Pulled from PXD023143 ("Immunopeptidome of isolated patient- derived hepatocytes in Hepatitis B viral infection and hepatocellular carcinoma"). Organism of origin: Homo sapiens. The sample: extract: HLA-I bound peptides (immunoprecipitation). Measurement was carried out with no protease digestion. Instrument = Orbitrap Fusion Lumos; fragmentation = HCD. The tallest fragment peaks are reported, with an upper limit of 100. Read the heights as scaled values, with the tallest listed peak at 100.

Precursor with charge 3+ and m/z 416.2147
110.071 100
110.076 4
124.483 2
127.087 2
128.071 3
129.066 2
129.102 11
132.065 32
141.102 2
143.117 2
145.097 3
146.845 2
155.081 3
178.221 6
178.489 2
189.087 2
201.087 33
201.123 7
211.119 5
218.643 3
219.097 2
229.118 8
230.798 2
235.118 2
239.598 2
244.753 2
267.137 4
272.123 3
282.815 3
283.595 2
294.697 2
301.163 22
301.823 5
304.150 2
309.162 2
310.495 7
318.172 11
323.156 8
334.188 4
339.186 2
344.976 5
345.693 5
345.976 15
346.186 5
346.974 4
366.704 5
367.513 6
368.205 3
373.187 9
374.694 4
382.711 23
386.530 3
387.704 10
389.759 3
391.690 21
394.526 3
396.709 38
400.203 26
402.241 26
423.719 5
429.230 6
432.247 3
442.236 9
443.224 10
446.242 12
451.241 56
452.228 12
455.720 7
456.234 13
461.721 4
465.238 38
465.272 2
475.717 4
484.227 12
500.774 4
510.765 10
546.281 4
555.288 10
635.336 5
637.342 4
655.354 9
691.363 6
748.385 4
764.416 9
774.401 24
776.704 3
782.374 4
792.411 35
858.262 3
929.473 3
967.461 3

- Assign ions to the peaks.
  immonium H at 110.071 | y2-H2O at 201.087 | y2 at 219.097 | b2 at 235.118 | b6++ at 346.186 | b7-H2O++ at 387.704 | b7++ at 396.709 | b8-H2O++ at 456.234 | b8++ at 465.238 | b5-NH3 at 546.281 | y10++ at 555.288 | int(PRATQT) at 655.354 | b6 at 691.363 | a7 at 764.416 | b7-H2O at 774.401 | b7 at 792.411 | b8 at 929.473

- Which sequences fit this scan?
    HPRATQTHVEA	very high

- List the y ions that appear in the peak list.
  y2 and y10.

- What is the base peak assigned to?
  What appears at m/z 110.071 is immonium H, namely the immonium ion of histidine.

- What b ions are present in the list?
  b2, b6, b7 and b8.

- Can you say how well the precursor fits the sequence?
  By calculation the m/z is 416.2144, which means an error of +0.7 ppm.